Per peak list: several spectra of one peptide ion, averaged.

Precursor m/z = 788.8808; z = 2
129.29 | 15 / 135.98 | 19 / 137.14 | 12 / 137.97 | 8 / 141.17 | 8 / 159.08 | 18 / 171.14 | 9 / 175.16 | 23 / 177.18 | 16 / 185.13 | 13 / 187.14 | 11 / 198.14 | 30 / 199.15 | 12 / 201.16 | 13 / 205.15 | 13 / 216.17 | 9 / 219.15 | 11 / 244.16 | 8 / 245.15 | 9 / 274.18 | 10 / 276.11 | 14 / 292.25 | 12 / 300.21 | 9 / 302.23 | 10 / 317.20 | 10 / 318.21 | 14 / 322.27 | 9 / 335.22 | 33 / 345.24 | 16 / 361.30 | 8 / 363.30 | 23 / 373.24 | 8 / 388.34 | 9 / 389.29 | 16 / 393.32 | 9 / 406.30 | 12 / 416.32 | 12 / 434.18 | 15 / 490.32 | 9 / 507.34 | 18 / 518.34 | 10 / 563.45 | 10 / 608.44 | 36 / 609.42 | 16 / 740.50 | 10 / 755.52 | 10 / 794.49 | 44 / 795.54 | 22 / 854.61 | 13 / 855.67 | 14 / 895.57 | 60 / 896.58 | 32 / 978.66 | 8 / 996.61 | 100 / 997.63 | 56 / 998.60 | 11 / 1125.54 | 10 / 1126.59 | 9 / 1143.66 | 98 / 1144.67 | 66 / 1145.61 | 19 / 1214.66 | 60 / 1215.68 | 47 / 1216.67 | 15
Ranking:
- ASGFAFTTWTNAFR (prob. 99%)
Modifications: none; Molecular formula: C74H101N19O20; Matched intensity: 67%; Bond coverage: 11 of 13
Explained peaks: 996.61 (y8); 1143.66 (y9); 1144.67 (y9 isotope); 895.57 (y7); 1214.66 (y10); 997.63 (y8 isotope); 1215.68 (y10 isotope); 794.49 (y6); 608.44 (y5); 335.22 (a4); 896.58 (y7 isotope); 198.14 (b3-H2O); 363.30 (b4); 175.16 (y1); 795.54 (y6 isotope); 507.34 (y4); 345.24 (b4-H2O); 609.42 (y5 isotope); 434.18 (b5); 416.32 (b5-H2O); 406.30 (a5); 563.45 (b6-H2O or y9-H2O++); 322.27 (y2); 393.32 (y3); 490.32 (y4-NH3); 216.17 (b3); 141.17 (b2-H2O)

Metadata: Derived from Zea mays. The experiment used HCD for fragmentation. Fragment tolerance: 0.5 m/z.